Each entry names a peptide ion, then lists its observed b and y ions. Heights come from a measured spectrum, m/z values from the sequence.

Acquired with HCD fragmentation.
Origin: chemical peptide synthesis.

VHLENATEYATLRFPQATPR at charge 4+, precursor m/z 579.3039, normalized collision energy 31
175.119 = 4 y1
237.135 = 10 b2
240.134 = 2 b4 2+
272.172 = 2 y2
297.156 = 2 b5 2+
332.674 = 2 b6 2+
335.188 = 2 y6 2+
350.219 = 7 b3
373.219 = 2 y3
383.198 = 4 b7 2+
396.228 = 2 y10 3+
444.257 = 5 y4
447.719 = 3 b8 2+
474.261 = 1 y12 3+
479.261 = 6 b4
486.772 = 9 y8 2+
529.251 = 2 b9 2+
543.314 = 27 y9 2+
572.315 = 3 y5
593.304 = 15 b5
593.838 = 100 y10 2+
629.357 = 100 y11 2+
664.341 = 25 b6
669.368 = 4 y6
710.888 = 80 y12 2+
765.389 = 7 b7
775.410 = 40 y13 2+
816.436 = 5 y7
823.420 = 2 b14 2+
825.934 = 7 y14 2+
894.432 = 29 b8
1057.495 = 4 b9

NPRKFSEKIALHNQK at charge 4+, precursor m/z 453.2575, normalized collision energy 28
147.113 = 82 y1
263.640 = 43 y4 2+
320.182 = 11 y5 2+
322.187 = 31 b5 2+
389.214 = 53 y3
389.888 = 13 y10 3+
412.243 = 19 y7 2+
474.605 = 46 b12 3+
476.290 = 25 y8 2+
494.272 = 28 b8 2+
496.299 = 16 b4
512.620 = 31 b13 3+
526.273 = 59 y4
540.812 = 15 y9 2+
555.306 = 32 b14 3+
565.993 = 100 y14 3+
584.328 = 61 y10 2+
642.875 = 17 b11 2+
643.367 = 21 b5
710.394 = 24 y6
711.404 = 17 b12 2+
823.478 = 17 y7

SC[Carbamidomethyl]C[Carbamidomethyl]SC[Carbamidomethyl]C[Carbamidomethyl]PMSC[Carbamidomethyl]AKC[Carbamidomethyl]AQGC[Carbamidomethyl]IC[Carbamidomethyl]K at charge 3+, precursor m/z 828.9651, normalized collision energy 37
147.113 = 7 y1
248.070 = 100 b2
307.143 = 93 y2
408.101 = 50 b3
420.228 = 18 y3
637.280 = 43 y5
765.338 = 13 y6
835.851 = 20 y14 2+
836.375 = 39 y7
996.406 = 43 y8
1124.501 = 23 y9
1195.538 = 17 y10
1442.601 = 25 y12
1670.694 = 22 y14

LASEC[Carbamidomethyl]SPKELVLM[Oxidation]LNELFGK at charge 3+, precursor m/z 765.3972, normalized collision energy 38
147.113 = 38 y1
185.128 = 77 b2
204.134 = 76 y2
272.160 = 17 b3
351.203 = 100 y3
401.203 = 3 b4
464.287 = 35 y4
593.329 = 20 y5
707.372 = 41 y6
794.410 = 3 b14 2+
820.456 = 44 y7
947.494 = 3 y16 2+
967.492 = 20 y8
1002.456 = 26 b9
1080.576 = 15 y9
1115.540 = 14 b10
1179.644 = 4 y10
1214.609 = 13 b11

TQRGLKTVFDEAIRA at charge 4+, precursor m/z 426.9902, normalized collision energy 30
215.642 = 5 y4 2+
230.114 = 4 b2
246.156 = 31 y2
342.711 = 4 b6 2+
359.240 = 100 y3
382.880 = 9 b10 3+
393.235 = 12 b7 2+
430.277 = 85 y4
442.769 = 24 b8 2+
516.303 = 9 b9 2+
556.320 = 17 b5
559.320 = 33 y5
573.817 = 42 b10 2+
638.338 = 7 b11 2+
674.347 = 12 y6
684.415 = 15 b6

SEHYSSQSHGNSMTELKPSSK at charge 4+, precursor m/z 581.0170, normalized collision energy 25
147.113 = 23 y1
217.082 = 49 b2
234.145 = 7 y2
330.208 = 29 y6 2+
354.141 = 27 b3
418.230 = 100 y4
445.253 = 14 y8 2+
472.570 = 13 y13 3+
501.580 = 10 y14 3+
511.872 = 6 b14 3+
517.204 = 7 b4
522.213 = 18 b9 2+
546.325 = 24 y5
573.277 = 25 y16 3+
602.288 = 35 y17 3+
607.745 = 13 b11 2+
635.279 = 8 b17 3+
639.822 = 33 y12 2+
651.261 = 64 b12 2+
656.642 = 37 y18 3+
659.409 = 24 y6
702.329 = 83 y19 3+
716.781 = 16 b13 2+
725.652 = 10 b20 3+
751.867 = 13 y14 2+
767.305 = 17 b14 2+
788.451 = 15 y7
831.826 = 48 b15 2+
888.368 = 21 b16 2+
889.499 = 17 y8

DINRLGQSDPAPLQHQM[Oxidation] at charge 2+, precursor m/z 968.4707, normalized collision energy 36
166.053 = 3 y1
229.118 = 3 b2
294.112 = 14 y2
343.161 = 2 b3
431.171 = 43 y3
499.262 = 10 b4
500.246 = 4 b9 2+
548.773 = 2 b10 2+
559.229 = 4 y4
584.291 = 2 b11 2+
612.346 = 4 b5
632.818 = 3 b12 2+
669.368 = 3 b6
672.313 = 1 y5
689.360 = 2 b13 2+
769.366 = 19 y6
797.426 = 6 b7
821.918 = 8 b15 2+
840.403 = 1 y7
854.415 = 1 y15 2+
884.458 = 12 b8
885.948 = 7 b16 2+
910.957 = 1 y16 2+
937.456 = 19 y8
999.485 = 100 b9
1096.538 = 1 b10
1167.575 = 25 b11
1264.628 = 1 b12
1377.712 = 6 b13
1505.771 = 6 b14

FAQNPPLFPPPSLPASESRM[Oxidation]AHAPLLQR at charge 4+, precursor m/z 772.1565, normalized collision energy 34
175.119 = 22 y1
219.113 = 23 b2
303.178 = 2 y2
313.703 = 7 y5 2+
347.171 = 32 b3
349.221 = 3 y6 2+
416.262 = 3 y3
461.214 = 31 b4
558.267 = 11 b5
560.626 = 32 y15 3+
598.321 = 4 y16 3+
626.398 = 33 y5
648.354 = 18 y11 2+
655.320 = 6 b6
659.683 = 20 y18 3+
692.034 = 100 y19 3+
697.436 = 8 y6
712.875 = 2 y12 2+
724.385 = 89 y20 3+
756.391 = 12 y13 2+
768.404 = 20 b7
773.407 = 10 y21 3+
791.910 = 11 y14 2+
840.436 = 97 y15 2+
875.804 = 30 y24 3+
896.978 = 7 y16 2+
905.532 = 3 y8
915.472 = 38 b8
940.494 = 12 y17 2+
989.020 = 66 y18 2+
1037.547 = 64 y19 2+
1086.073 = 64 y20 2+
1159.607 = 7 y21 2+
1264.676 = 3 y23 2+

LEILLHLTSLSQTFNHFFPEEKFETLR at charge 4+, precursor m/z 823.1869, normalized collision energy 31
175.119 = 21 y1
243.134 = 99 b2
288.203 = 3 y2
333.184 = 3 y5 2+
356.218 = 68 b3
389.251 = 18 y3
397.232 = 16 y6 2+
461.753 = 27 y7 2+
469.302 = 42 b4
518.293 = 32 y4
527.268 = 3 y12 3+
565.283 = 3 y13 3+
574.801 = 35 y9 2+
582.386 = 10 b5
610.866 = 2 b11 2+
614.305 = 3 y14 3+
647.988 = 8 y15 3+
648.335 = 42 y10 2+
665.362 = 100 y5
690.674 = 3 y16 3+
719.445 = 33 b6
719.685 = 12 y17 3+
721.869 = 14 y11 2+
725.419 = 3 b13 2+
757.380 = 7 y18 3+
786.390 = 9 y19 3+
790.399 = 20 y12 2+
793.457 = 20 y6
820.073 = 15 y20 3+
832.529 = 22 b7
833.097 = 14 b21 3+
847.420 = 22 y13 2+
857.767 = 13 y21 3+
903.454 = 61 y22 3+
920.954 = 23 y14 2+
922.499 = 17 y7
924.504 = 9 b16 2+
933.577 = 13 b8
941.148 = 21 y23 3+
971.478 = 40 y15 2+
978.843 = 11 y24 3+
998.039 = 12 b17 2+
1001.515 = 7 b25 3+
1016.538 = 18 y25 3+
1020.609 = 11 b9
1035.508 = 10 y16 2+
1051.542 = 9 y8
1059.552 = 8 y26 3+
1071.573 = 26 b18 2+
1079.024 = 32 y17 2+
1133.693 = 6 b10
1135.566 = 9 y18 2+
1148.595 = 45 y9
1179.082 = 8 y19 2+
1184.620 = 12 b20 2+
1220.725 = 4 b11
1229.605 = 27 y20 2+
1249.142 = 29 b21 2+
1286.148 = 19 y21 2+
1295.663 = 26 y10
1354.677 = 3 y22 2+
1442.731 = 10 y11

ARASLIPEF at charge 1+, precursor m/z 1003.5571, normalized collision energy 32
228.146 = 24 b2
392.182 = 87 y3
499.299 = 66 b5
505.266 = 16 y4
612.383 = 100 b6
838.478 = 81 b8

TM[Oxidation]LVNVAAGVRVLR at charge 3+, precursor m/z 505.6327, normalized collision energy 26
175.119 = 2 y1
249.090 = 16 b2
350.235 = 1 y6 2+
362.174 = 8 b3
385.753 = 1 y7 2+
421.272 = 4 y8 2+
461.243 = 2 b4
470.806 = 3 y9 2+
527.828 = 29 y10 2+
575.286 = 1 b5
577.362 = 39 y11 2+
633.904 = 100 y12 2+
674.354 = 1 b6
707.422 = 4 y13 2+
841.537 = 1 y8

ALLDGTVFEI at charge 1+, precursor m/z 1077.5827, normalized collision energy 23
261.145 = 3 y2
298.213 = 2 b3
408.213 = 7 y3
413.239 = 5 b4
470.261 = 3 b5
507.281 = 6 y4
571.309 = 43 b6
608.329 = 4 y5
665.350 = 11 y6
670.377 = 100 b7
780.377 = 12 y7
817.445 = 66 b8
893.461 = 21 y8
946.488 = 99 b9

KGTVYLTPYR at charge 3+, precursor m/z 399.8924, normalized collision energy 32
175.119 = 66 y1
186.124 = 6 b2
218.121 = 20 y3 2+
268.645 = 2 y4 2+
287.171 = 6 b3
338.182 = 22 y2
386.240 = 12 b4
435.235 = 100 y3
536.283 = 27 y4
549.303 = 27 b5
649.367 = 8 y5
662.387 = 16 b6